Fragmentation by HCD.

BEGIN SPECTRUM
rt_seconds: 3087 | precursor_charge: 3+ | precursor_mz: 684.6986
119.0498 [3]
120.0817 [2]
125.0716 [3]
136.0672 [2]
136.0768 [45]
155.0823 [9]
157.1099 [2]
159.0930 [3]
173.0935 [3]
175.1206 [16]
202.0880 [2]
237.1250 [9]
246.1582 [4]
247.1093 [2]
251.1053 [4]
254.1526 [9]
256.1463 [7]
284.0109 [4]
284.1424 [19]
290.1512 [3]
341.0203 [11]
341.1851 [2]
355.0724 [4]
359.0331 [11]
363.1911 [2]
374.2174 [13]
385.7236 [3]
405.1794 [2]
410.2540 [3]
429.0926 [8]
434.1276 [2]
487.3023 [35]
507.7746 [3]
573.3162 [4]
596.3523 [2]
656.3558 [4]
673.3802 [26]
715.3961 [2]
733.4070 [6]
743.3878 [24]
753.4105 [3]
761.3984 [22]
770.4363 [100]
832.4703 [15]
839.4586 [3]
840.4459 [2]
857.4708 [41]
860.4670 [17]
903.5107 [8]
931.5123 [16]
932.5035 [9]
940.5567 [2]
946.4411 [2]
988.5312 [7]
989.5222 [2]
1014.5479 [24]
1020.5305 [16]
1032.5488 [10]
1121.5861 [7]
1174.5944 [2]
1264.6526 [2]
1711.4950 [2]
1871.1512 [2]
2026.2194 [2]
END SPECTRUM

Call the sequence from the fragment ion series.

The precursor at m/z 684.6986, charge 3+, has a neutral mass of 2051.074 Da.

With water plus a proton (19.018) as the starting point, the y ladder from the C-terminus reads:
y1 175.1206: +156.1028 = R
y2 246.1582: +71.0376 = A
y3 374.2174: +128.0592 = Q
y4 487.3023: +113.0849 = L/I
y5 673.3802: +186.0779 = W
y6 770.4363: +97.0561 = P
y7 857.4708: +87.0345 = S
y8 1020.5305: +163.0597 = Y
y9 1121.5861: +101.0556 = T
Final y -> MH+: 930.50 = an open gap

Reading the b ions from the N-terminus, with a proton (1.007) as the start:
b? 410.2540: +409.2467 = an open gap
b? 573.3162: +163.0622 = Y
b? 761.3984: +188.0822 = a gap that could be S + T
b? 860.4670: +99.0686 = V
b? 931.5123: +71.0453 = A
b? 1032.5488: +101.0365 = T

Combined: [409.2467 Da]Y[188.0822 Da]VATYSPWLQAR. These steps give only the mass of each gap. I and L are not distinguished.

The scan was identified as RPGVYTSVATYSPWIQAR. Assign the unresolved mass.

409.2467 Da is RPGV, whose residues add up to 409.244.
188.0822 Da is TS, whose residues add up to 188.080.
The peptide's calculated mass is 2051.059 Da.

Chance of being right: 99%
What each peak is: immonium Y 136.0768, int. PG 155.0823, y1-H2O 157.1099, immonium W 159.0930, int. AT 173.0935, y1 175.1206, y2 246.1582, int. YS 251.1053, int. PGV 254.1526, int. PW-CO 256.1463, int. PW 284.1424, y3 374.2174, y6^2 385.7236, b4 410.2540, y4 487.3023, b10-H2O^2 507.7746, b5 573.3162, b6-H2O 656.3558, y5 673.3802, a7 733.4070, b7-H2O 743.3878, y6-NH3 753.4105, b7 761.3984, y6 770.4363, a8 832.4703, y7-H2O 839.4586, y7-NH3 840.4459, y7 857.4708, b8 860.4670, a9 903.5107, b9 931.5123, b10-H2O 1014.5479, y8 1020.5305, b10 1032.5488, y9 1121.5861, y10-H2O 1174.5944, b12-H2O 1264.6526